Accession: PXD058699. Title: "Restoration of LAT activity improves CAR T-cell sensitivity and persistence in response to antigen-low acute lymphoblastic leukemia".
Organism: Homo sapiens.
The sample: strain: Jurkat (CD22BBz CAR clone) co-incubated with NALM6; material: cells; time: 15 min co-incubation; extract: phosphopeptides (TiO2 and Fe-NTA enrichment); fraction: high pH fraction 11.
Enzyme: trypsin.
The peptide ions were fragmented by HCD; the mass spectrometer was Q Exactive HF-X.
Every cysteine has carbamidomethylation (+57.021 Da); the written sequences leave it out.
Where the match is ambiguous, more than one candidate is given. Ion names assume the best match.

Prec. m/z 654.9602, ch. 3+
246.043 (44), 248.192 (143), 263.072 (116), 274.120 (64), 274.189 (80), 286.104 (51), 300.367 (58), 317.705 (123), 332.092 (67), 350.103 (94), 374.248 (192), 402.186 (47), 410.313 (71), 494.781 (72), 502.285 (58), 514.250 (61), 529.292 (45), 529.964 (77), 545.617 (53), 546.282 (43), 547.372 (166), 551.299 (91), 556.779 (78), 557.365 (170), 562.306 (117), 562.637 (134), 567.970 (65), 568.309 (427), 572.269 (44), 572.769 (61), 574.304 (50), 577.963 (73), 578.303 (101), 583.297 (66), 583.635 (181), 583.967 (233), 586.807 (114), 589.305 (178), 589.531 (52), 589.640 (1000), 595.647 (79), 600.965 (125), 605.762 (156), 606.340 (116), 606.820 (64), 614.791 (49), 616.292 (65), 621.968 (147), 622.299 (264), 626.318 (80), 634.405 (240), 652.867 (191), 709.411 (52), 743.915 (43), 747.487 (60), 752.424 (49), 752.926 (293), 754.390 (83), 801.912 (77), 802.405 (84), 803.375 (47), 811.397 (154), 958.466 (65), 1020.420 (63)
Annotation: y2 (248.192), b2 (263.072), y4²⁺ (274.189), b3-CH4SO (286.104), y5²⁺ (317.705), b3-H2O (332.092), b3 (350.103), y6²⁺ (374.248), y3 (410.313), y9-H3PO4²⁺ (494.781), y4 (547.372), p-H3PO4³⁺ (622.299), y5 (634.405), y6 (747.487), y14-H3PO4²⁺ (801.912)
Putative IDs:
#1 DM(ox)SLK(+4)DS(ph)GS(ph)DLSHR(+6)PK(+4) (80%)
#2 DM(ox)S(ph)LK(+4)DSGS(ph)DLSHR(+6)PK(+4) (10%)
Same sequence; the site is what is uncertain.
From protein: Histone acetyltransferase KAT7 (KAT7, O95251)
Protein's organism: Homo sapiens
Observed mass: 1961.859 Da